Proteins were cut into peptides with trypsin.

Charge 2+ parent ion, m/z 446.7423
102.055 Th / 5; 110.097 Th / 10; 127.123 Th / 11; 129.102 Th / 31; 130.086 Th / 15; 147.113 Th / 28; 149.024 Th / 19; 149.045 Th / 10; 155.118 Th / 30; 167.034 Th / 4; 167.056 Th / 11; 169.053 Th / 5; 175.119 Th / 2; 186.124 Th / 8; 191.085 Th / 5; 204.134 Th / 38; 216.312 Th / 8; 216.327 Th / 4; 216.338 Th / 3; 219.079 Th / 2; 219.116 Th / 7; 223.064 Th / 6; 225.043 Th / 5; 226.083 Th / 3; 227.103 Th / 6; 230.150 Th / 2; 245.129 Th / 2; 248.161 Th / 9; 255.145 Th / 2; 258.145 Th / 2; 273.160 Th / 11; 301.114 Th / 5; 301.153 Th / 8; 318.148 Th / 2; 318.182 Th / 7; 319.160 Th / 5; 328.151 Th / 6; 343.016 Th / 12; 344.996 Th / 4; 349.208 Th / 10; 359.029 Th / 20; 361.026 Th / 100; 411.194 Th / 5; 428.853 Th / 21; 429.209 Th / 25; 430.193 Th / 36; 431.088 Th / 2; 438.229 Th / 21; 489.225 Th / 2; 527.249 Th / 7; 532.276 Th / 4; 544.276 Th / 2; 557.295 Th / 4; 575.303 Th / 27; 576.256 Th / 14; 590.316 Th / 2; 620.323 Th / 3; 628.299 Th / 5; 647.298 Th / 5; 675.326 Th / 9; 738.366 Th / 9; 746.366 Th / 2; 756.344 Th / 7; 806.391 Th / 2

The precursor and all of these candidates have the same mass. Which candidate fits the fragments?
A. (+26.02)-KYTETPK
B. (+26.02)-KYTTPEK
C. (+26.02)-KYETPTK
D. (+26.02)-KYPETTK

D, sequence (+26.02)-KYPETTK. The matched b and y ions number 6 for A, 6 for B, 7 for C and 9 for D.

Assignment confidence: 90%
Interpreted peaks: 147.113 is y1, 248.161 is y2, 349.208 is y3, 575.303 is y5, 738.366 is y6, 155.118 is b1, 318.182 is b2, 544.276 is b4, 746.366 is b6, 129.102 is y1-18, 130.086 is y1-17, 230.150 is y2-18, 557.295 is y5-18, 301.153 is b2-17, 527.249 is b4-17, 628.299 is b5-17, 127.123 is a1, 438.229 is p-17(2+), 328.151 is PET internal, 102.055 is immonium E